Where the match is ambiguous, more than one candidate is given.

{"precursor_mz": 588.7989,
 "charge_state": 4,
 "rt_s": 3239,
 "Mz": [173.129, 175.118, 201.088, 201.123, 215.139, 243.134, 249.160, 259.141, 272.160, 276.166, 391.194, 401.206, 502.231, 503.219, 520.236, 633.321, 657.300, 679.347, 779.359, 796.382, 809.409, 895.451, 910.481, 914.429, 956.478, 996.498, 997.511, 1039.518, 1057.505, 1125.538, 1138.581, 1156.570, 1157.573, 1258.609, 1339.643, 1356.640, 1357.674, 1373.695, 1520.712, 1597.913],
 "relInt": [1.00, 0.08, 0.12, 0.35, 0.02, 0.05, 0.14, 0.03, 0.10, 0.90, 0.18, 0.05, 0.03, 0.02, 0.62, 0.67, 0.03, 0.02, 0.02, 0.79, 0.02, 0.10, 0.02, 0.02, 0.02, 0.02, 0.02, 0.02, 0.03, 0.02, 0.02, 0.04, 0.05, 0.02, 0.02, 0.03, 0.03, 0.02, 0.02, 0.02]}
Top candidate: SLAEFTAHKELETVYLEDTR 0.99
Formula: C104H162N26O36 | Precursor error: +0.8 ppm | Intensity explained: 89% | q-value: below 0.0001 | Protein match: Coatomer subunit beta (SMACR_07343, A0A8S8ZH61) | Protein positions: 630-649 | Taxon: Sordaria macrospora | Measured neutral mass: 2351.166 Da | Residues the ladder does not order: S1-L2, F5-L11
Marked peaks: 173.129 [a2] | 175.118 [y1] | 201.088 [internal AE] | 201.123 [b2] | 215.139 [internal EL-CO] | 243.134 [internal EL] | 259.141 [y2-NH3] | 272.160 [b3] | 276.166 [y2] | 391.194 [y3] | 401.206 [b4] | 520.236 [y4] | 633.321 [y5] | 779.359 [y6-NH3] | 796.382 [y6] | 895.451 [y7] | 996.498 [y8] | 1125.538 [y9] | 1339.643 [b12-NH3]

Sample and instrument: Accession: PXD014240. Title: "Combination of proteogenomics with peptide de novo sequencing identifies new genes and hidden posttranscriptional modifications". Sampled organism(s): Sordaria macrospora. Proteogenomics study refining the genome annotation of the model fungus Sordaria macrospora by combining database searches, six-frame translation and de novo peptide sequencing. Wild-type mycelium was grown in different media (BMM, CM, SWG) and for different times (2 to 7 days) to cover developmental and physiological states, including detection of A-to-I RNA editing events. The sample: strain: R19027 (wild type); genotype: wild type; genome: PRJNA391581; material: mycelium; time: 7 days; medium: BMM liquid medium; method: trypsin digestion, pH 8. The sample was digested using trypsin.